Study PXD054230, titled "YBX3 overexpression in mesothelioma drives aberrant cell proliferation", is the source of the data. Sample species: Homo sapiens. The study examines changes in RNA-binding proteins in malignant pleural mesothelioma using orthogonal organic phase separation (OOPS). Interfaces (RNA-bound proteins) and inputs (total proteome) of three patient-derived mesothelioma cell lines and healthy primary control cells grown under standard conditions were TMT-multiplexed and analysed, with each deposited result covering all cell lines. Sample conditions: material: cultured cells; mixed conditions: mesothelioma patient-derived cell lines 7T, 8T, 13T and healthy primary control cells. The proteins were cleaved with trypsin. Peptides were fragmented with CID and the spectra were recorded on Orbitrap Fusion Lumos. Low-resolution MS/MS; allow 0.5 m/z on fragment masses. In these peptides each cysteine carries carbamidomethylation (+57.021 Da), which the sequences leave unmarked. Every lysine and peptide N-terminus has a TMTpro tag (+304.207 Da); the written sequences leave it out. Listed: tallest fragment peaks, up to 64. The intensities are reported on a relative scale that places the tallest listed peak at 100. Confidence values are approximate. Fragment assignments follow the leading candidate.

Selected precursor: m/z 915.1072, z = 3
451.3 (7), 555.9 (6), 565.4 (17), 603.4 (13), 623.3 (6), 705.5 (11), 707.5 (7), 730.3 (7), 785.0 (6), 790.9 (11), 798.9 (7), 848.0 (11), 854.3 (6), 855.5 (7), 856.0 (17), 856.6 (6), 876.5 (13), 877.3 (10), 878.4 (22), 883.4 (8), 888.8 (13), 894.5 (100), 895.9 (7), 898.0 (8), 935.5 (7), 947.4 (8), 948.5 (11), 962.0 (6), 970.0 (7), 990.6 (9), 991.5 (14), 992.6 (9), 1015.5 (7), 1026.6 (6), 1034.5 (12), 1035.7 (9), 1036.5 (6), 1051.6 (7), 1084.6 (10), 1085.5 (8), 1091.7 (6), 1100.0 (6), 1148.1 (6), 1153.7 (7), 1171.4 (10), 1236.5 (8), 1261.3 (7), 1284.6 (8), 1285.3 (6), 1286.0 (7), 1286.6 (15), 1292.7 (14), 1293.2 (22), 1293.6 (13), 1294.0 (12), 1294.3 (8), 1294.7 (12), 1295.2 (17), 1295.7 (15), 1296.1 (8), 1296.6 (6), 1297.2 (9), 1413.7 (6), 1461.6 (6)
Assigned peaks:
| m/z | ion |
|---|---|
| 603.4 | y6 |
| 876.5 | y8 |
| 947.4 | y9 |
| 1084.6 | y10 |
| 730.3 | y14++ |
| 705.5 | b4 |
| 990.6 | b7 |
| 1153.7 | b8 |
| 1284.6 | b9 |
| 1285.3 | b22++ |
| 1085.5 | y10 isotope |
Match: VVMALGDYMGASCHACIGGTNVR
Est. probability: 0.90
Alternative assignments: none
Mods: only the fixed ones; Molecular formula: C108[13C]7H188N32[15N]2O35S4; Calculated mass: 2742.3035 Da; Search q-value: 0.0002; Protein: Eukaryotic initiation factor 4A-I (EIF4A1, P60842); Residues: 119-141; Stretches of unproven order: V1-A4, L5-D7, G10-C13, C16-I17, G18-V22